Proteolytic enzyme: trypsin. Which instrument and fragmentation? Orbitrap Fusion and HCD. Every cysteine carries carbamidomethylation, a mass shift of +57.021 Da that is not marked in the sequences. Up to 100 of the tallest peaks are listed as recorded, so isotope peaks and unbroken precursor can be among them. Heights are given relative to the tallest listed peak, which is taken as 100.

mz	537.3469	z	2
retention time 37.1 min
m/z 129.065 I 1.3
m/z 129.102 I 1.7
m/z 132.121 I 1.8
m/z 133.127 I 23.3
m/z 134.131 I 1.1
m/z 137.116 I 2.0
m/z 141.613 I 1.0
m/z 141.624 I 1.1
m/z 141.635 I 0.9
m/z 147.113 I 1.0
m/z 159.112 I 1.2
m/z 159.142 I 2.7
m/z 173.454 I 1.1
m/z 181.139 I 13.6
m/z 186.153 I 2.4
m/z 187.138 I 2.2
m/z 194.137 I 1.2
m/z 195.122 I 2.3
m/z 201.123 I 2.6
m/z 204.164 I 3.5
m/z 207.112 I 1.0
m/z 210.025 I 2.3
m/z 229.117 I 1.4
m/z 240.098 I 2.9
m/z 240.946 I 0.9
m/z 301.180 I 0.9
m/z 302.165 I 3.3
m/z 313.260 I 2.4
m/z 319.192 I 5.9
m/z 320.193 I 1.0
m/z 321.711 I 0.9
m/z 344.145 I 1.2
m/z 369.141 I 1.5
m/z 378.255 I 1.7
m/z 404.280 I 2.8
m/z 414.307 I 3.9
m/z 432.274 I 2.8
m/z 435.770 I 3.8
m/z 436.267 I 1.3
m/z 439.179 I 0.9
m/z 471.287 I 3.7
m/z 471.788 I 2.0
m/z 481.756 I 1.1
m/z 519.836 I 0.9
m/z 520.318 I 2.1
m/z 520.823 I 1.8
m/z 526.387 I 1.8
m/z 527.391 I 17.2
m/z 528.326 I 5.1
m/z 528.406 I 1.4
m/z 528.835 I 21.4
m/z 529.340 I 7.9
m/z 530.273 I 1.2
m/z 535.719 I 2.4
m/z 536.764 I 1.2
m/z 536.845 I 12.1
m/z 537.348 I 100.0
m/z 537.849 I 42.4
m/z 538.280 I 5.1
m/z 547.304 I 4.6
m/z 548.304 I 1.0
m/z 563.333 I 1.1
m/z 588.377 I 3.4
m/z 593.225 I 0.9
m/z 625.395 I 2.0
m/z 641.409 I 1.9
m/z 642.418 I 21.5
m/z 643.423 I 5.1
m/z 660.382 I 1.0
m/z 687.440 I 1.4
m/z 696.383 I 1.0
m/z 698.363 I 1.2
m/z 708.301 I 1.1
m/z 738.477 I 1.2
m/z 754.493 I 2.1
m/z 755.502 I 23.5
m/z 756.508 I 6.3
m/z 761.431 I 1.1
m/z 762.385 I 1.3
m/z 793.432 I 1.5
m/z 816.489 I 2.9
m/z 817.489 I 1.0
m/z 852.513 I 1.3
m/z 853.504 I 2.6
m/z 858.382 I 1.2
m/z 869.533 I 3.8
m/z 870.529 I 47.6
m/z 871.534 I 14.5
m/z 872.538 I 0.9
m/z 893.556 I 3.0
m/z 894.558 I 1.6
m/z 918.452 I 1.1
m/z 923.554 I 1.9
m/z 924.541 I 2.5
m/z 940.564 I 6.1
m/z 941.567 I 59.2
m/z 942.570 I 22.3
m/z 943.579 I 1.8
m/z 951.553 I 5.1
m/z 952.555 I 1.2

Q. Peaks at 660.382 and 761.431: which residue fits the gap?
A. The interval measures 101.049 and matches threonine (T), residue mass 101.048.

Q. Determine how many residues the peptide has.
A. The peptide has 9 residues.

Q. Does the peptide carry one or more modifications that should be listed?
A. Yes. On the peptide: a SILAC label on K1, a SILAC label on K8 and a heavy SILAC label on R9.

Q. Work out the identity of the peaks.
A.
p++: 537.348
y8: 941.567
y7: 870.529
p++ M+1: 537.849
y6: 755.502
y8 M+1: 942.570
y5: 642.418
p-NH3++: 528.835
y4: 527.391
y7 M+1: 871.534
y1: 181.139
p-NH3++ M+1: 529.340
y6 M+1: 756.508
b3: 319.192
y5 M+1: 643.423
b5: 547.304
y3: 414.307
y7++: 435.770
y8++: 471.287
b2: 204.164
b3-NH3: 302.165
b8: 893.556
b4: 432.274
a4: 404.280
y7-NH3: 853.504
int DI-CO: 201.123
y8-NH3: 924.541
b2-H2O: 186.153
y2: 313.260
b2-NH3: 187.138
y8++ M+1: 471.788
y5-NH3: 625.395
y8-H2O: 923.554
y8 M+2: 943.579
y6++: 378.255
b8 M+1: 894.558
int DI: 229.117
y7-H2O: 852.513
b5-NH3: 530.273
int DID: 344.145
y6-NH3: 738.477
b7: 761.431
b3 M+1: 320.193
b5 M+1: 548.304
b6: 660.382
y7 M+2: 872.538
y5++: 321.711
b3-H2O: 301.180

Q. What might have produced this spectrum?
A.
  K(+4.03)ADIDLTK(+4.03)R(+6.02)	0.99